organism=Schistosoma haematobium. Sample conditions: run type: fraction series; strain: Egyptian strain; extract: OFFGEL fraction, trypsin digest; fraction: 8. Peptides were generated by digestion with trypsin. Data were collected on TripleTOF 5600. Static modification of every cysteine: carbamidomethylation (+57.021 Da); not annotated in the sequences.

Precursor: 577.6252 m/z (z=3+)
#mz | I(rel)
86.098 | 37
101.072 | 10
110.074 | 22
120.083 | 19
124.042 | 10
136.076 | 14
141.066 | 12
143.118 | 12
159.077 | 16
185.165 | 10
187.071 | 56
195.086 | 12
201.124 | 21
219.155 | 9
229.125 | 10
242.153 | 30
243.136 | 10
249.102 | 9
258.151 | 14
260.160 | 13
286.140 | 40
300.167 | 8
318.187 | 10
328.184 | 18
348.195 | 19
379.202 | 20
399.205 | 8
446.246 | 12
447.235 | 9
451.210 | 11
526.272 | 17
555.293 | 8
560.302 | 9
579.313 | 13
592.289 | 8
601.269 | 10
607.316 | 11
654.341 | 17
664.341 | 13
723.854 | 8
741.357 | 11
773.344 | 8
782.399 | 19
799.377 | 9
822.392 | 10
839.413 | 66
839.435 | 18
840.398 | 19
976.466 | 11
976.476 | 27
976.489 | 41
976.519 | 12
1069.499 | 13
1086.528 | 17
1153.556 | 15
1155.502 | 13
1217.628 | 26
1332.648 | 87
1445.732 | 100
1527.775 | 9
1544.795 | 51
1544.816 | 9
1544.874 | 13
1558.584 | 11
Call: GEVLDLQHGQQFFGR
ID confidence: near certain, 99%
Other possibilities: none found
Modified residues: none | Theoretical neutral mass: 1729.8536 Da | Share of listed intensity explained: 56% | Bonds covered: 10 of 14 | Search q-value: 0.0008 | Residues whose order the peaks leave open: G1-E2, L6-Q7, F13-R15
Fragment assignments:
- 1445.732: y12
- 1332.648: y11
- 839.413: y7
- 187.071: b2
- 1544.795: y13
- 286.140: b3
- 86.098: immonium L/I
- 976.476: y8
- 1217.628: y10
- 110.074: immonium H
- 379.202: y3
- 120.083: immonium F
- 782.399: y6
- 328.184: internal-VLD
- 526.272: y4
- 654.341: y5
- 159.077: a2
- 195.086: internal-HG
- 741.357: b13-H2O²⁺
- 822.392: y7-NH3
- 101.072: immonium Q
- 1527.775: y13-NH3